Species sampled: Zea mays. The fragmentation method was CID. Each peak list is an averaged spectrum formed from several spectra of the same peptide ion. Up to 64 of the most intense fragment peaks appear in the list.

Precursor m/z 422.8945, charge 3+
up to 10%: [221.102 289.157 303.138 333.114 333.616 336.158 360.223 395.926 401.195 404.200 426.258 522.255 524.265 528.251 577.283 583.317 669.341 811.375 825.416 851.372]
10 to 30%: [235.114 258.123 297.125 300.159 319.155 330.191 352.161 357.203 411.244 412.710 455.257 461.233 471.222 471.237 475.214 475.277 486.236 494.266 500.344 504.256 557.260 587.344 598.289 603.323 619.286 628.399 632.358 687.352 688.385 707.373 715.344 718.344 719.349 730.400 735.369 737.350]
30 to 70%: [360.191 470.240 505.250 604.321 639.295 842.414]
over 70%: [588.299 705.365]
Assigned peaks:
m/z 319.155: y3
m/z 505.250: y5
m/z 604.321: y6
m/z 705.365: y7
m/z 842.414: y8
m/z 470.240: y9++
m/z 577.283: y11++
m/z 401.195: y4-NH3
m/z 687.352: y7-H2O
m/z 412.710: y8-H2O++
m/z 461.233: y9-H2O++
m/z 336.158: int. PHT
m/z 522.255: int. PHTVS
Leading candidate: IVDPHTVSVN(deam)GK - 0.99
Monoisotopic mass: 1265.6616 Da
Matched intensity: 32%
Cleavages seen: 7 of 11
Residues whose order the peaks leave open: V2-D3, S8-V9, N10-K12